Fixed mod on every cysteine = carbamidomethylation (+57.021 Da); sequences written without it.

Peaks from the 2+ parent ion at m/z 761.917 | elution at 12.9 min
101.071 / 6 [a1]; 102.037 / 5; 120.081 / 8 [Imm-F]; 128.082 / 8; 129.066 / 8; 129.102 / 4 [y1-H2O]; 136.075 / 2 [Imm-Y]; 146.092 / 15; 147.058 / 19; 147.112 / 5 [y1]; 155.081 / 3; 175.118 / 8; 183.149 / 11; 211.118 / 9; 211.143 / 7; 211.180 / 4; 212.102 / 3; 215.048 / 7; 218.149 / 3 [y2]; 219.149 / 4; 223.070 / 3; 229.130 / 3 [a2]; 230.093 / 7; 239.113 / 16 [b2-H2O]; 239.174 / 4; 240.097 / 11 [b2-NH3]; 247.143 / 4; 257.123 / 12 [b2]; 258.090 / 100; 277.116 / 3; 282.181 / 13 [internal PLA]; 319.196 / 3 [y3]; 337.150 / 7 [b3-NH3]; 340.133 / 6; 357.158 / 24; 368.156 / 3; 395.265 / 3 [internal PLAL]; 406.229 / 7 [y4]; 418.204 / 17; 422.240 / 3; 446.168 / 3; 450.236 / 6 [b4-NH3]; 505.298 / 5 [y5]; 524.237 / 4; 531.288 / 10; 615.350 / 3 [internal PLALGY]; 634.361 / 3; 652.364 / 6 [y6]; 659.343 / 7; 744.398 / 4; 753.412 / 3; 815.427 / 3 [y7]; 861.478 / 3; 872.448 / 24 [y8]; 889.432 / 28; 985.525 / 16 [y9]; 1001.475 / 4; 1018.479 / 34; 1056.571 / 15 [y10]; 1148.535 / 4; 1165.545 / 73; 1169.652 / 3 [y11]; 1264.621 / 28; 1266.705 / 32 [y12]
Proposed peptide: QQPLALGYFVSTAK, confident, 99%
Calculated mass: 1521.8191 Da; Backbone bonds with an ion: 12 of 13; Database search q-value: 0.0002; Order taken from the database: none

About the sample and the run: Experimental condition: material: cells. Peptides were generated by digestion with trypsin. The instrument used was Orbitrap Fusion Lumos.